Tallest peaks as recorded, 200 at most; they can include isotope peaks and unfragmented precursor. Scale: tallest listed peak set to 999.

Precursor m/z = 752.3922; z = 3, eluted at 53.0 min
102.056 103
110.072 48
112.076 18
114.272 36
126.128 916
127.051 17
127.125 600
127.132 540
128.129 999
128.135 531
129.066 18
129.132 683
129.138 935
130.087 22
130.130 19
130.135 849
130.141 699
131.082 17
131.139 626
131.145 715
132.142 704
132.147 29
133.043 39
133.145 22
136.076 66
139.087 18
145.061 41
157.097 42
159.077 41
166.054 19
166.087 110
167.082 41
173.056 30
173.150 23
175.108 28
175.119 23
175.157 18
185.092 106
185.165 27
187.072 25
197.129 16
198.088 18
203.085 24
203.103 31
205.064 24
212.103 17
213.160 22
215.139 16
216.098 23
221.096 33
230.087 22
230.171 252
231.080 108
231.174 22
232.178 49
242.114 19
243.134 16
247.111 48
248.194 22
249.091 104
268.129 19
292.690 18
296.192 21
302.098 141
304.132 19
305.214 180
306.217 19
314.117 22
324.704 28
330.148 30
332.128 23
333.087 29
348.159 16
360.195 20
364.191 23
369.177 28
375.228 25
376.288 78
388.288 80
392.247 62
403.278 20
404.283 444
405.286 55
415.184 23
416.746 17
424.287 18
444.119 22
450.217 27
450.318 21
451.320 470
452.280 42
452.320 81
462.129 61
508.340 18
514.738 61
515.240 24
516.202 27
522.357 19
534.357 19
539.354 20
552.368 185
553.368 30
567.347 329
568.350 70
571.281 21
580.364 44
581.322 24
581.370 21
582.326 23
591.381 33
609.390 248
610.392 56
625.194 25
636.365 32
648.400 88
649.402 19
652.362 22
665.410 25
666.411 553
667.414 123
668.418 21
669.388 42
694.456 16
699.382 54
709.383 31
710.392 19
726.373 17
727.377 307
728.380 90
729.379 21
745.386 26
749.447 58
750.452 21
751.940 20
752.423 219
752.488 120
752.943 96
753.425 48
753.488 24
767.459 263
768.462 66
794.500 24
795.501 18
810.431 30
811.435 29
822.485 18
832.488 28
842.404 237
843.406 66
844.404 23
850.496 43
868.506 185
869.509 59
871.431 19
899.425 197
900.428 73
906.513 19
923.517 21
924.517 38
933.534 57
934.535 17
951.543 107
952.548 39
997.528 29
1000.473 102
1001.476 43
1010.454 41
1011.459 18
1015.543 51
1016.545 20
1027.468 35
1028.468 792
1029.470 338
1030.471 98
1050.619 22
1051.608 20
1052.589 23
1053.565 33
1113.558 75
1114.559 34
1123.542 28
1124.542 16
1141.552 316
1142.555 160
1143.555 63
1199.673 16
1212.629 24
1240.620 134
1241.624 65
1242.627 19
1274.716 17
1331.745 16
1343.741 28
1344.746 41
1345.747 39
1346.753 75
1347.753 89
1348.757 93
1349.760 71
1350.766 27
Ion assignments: 451.320 [y1+] | 552.368 [y2+] | 609.390 [y3+] | 666.411 [y4+] | 767.459 [y5+] | 868.506 [y6+] | 1015.543 [y7+] | 404.283 [b1+] | 567.347 [b2+] | 727.377 [b3+] | 842.404 [b4+] | 899.425 [b5+] | 1028.468 [b6+] | 1141.552 [b7+] | 1240.620 [b8+] | 534.357 [y2-H2O+] | 591.381 [y3-H2O+] | 296.192 [y3-H2O++] | 648.400 [y4-H2O+] | 324.704 [y4-H2O++] | 749.447 [y5-H2O+] | 375.228 [y5-H2O++] | 850.496 [y6-H2O+] | 951.543 [y7-CH4SO+] | 997.528 [y7-H2O+] | 1050.619 [y8-CH4SO+] | 1349.760 [y11-CH4SO+] | 1010.454 [b6-H2O+] | 1123.542 [b7-H2O+] | 376.288 [a1+] | 539.354 [a2+] | 699.382 [a3+] | 871.431 [a5+] | 1000.473 [a6+] | 1113.558 [a7+] | 1212.629 [a8+] | 131.082 [int. TG-CO] | 145.061 [int. N(+0.98)G-CO] | 159.077 [int. TG] | 173.056 [int. N(+0.98)G] | 175.108 [int. TT-CO] | 185.092 [int. TT-H2O] | 185.165 [int. LV-CO] | 187.072 [int. GE] | 198.088 [int. TGG-H2O] | 203.103 [int. TT] | 213.160 [int. LV] | 215.139 [int. EL-CO] | 216.098 [int. TGG] | 221.096 [int. M(+15.99)T-CO] | 231.080 [int. M(+15.99)T-H2O] | 243.134 [int. EL] | 247.111 [int. VM(+15.99)] | 249.091 [int. M(+15.99)T] | 302.098 [int. N(+0.98)GE] | 330.148 [int. VM(+15.99)T-H2O] | 333.087 [int. C(+57.02)N(+0.98)G] | 348.159 [int. VM(+15.99)T] | 360.195 [int. LVM(+15.99)] | 415.184 [int. N(+0.98)GEL] | 462.129 [int. C(+57.02)N(+0.98)GE] | 102.056 [E immonium] | 133.043 [C(cam) immonium] | 136.076 [Y immonium] | 305.214 [whole tag] | 126.128 [reporter ion] | 127.125 [reporter ion] | 127.132 [reporter ion] | 128.129 [reporter ion] | 128.135 [reporter ion] | 129.132 [reporter ion] | 129.138 [reporter ion] | 130.130 [reporter ion] | 130.135 [reporter ion] | 130.141 [reporter ion] | 131.139 [reporter ion] | 131.145 [reporter ion] | 132.142 [reporter ion] | 132.147 [reporter ion] | 133.145 [reporter ion] | 306.217 [whole tag iso1] | 405.286 [b1+ iso1] | 452.320 [y1+ iso1] | 553.368 [y2+ iso1] | 568.350 [b2+ iso1] | 610.392 [y3+ iso1] | 649.402 [y4-H2O+ iso1] | 667.414 [y4+ iso1] | 668.418 [y4+ iso2] | 728.380 [b3+ iso1] | 729.379 [b3+ iso2] | 750.452 [y5-H2O+ iso1] | 768.462 [y5+ iso1] | 843.406 [b4+ iso1] | 844.404 [b4+ iso2] | 869.509 [y6+ iso1] | 900.428 [b5+ iso1] | 952.548 [y7-CH4SO+ iso1] | 1001.476 [a6+ iso1] | 1011.459 [b6-H2O+ iso1] | 1016.545 [y7+ iso1] | 1029.470 [b6+ iso1] | 1030.471 [b6+ iso2] | 1114.559 [a7+ iso1] | 1124.542 [b7-H2O+ iso1] | 1142.555 [b7+ iso1] | 1143.555 [b7+ iso2] | 1241.624 [b8+ iso1] | 1242.627 [b8+ iso2] | 1350.766 [y11-CH4SO+ iso1]
Peptide: (+304.21)-VYC(+57.02)N(+0.98)GELVM(+15.99)TTGGTK(+304.21) [0.99]
Chemical formula: C84[13C]14H161N19[15N]4O32S2; Calculated monoisotopic mass: 2254.1471 Da; Error: +3.4 ppm; Bonds covered: 14 of 14; Protein: Large ribosomal subunit protein bL31c (RPL31, Q9FWS4); Protein positions: 63-77; Measured neutral mass: 2254.155 Da

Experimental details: Organism of origin: Arabidopsis thaliana. Sample details: material: seedlings; medium: MS solid medium. Cleaved with trypsin. Tandem mass spectra were obtained on Q Exactive HF by means of HCD fragmentation.